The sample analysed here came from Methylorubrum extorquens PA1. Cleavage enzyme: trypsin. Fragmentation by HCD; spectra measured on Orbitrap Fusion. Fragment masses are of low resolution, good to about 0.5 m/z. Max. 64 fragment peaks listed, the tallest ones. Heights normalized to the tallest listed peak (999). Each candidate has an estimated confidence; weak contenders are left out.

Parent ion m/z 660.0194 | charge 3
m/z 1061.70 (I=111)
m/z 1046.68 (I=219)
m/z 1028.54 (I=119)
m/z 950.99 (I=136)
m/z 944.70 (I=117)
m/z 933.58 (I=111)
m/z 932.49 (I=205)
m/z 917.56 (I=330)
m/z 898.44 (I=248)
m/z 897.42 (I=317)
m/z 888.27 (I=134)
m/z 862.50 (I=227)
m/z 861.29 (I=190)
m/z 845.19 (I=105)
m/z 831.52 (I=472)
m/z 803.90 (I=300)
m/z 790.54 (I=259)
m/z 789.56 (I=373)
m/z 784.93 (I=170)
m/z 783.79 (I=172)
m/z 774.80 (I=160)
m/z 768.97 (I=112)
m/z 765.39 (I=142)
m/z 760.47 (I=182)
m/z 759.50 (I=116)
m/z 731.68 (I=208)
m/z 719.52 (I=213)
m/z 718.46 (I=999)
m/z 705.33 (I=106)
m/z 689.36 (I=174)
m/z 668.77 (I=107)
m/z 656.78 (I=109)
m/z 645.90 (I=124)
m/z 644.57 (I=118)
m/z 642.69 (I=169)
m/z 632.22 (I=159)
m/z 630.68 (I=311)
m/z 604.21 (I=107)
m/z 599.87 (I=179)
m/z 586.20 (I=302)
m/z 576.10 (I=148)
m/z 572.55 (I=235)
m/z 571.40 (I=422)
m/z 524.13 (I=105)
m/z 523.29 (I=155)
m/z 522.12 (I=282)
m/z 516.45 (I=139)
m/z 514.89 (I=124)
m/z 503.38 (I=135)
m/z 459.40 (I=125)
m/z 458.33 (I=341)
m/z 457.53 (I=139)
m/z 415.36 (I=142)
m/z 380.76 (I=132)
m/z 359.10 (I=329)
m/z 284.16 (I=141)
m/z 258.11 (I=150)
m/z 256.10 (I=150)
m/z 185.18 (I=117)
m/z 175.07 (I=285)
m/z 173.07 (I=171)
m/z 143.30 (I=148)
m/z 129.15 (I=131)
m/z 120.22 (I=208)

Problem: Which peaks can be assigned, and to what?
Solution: y(1)+ 175.07 | y(4)+ 458.33 | y(5)+ 571.40 | y(6)+ 718.46 | y(7)+ 789.56 | y(8)+ 917.56 | y(9)+ 1046.68 | b(6)+ 689.36 | b(7)+ 760.47 | b(7)++ 380.76 | b(8)+ 831.52 | b(9)+ 932.49 | b(12)++ 630.68 | b(11)-H2O++ 586.20 | b(3)-H2O+ or y(3)+ 359.10 | Imm-F 120.22 | y(4)+ iso1 459.40 | y(6)+ iso1 719.52 | b(9)+ iso1 933.58

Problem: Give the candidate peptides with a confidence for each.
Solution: TC[Carbamidomethyl]DKALAATEQAFLVALR
Match probability: 99%

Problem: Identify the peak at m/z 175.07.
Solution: The peak at m/z 175.07 is y(1)+: the last residue (R), charge 1+.

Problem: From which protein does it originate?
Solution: META domain-containing protein (KEC54_04890, A0AAX3WK04), residues 123 to 140; the same sequence is also encoded elsewhere (other genes: 1).

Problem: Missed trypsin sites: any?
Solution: Missed cleavages: 1; C-terminal to K4.

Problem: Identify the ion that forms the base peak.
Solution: m/z 718.46 = y(6)+; the last 6 residues (FLVALR), charge 1+.